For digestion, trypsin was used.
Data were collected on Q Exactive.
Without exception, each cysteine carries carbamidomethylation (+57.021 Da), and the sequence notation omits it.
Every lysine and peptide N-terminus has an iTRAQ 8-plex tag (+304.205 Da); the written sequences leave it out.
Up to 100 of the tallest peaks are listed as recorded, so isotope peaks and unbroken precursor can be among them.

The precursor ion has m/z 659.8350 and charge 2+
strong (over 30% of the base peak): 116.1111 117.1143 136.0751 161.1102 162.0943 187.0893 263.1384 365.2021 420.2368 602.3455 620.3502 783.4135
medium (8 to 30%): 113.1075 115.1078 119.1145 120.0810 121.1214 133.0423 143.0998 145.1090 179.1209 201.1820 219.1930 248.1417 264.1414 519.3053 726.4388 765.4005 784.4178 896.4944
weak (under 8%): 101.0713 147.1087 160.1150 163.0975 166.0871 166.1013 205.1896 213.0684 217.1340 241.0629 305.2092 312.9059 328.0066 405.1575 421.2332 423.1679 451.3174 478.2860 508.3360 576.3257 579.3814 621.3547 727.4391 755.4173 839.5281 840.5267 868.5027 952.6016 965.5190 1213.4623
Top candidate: DVTYICPF
Match probability: 99%
Elemental formula: C54[13C]7H91N12[15N]O17S; Intensity explained: 59%; Bond coverage: 7 of 7; Termini: one end was not made by the enzyme; Stretches of unproven order: none
Identified fragments: 113.1075 is tag reporter; 115.1078 is tag reporter; 116.1111 is tag reporter; 117.1143 is tag reporter; 119.1145 is tag reporter; 121.1214 is tag reporter; 133.0423 is imm C(cam); 136.0751 is imm Y; 166.0871 is y1+; 263.1384 is y2+; 264.1414 is y2+ M+1; 305.2092 is intact tag; 405.1575 is y3-H2O+; 420.2368 is b1+; 423.1679 is y3+; 519.3053 is b2+; 602.3455 is b3-H2O+; 620.3502 is b3+; 621.3547 is b3+ M+1; 755.4173 is a4+; 765.4005 is b4-H2O+; 783.4135 is b4+; 784.4178 is b4+ M+1; 868.5027 is a5+; 896.4944 is b5+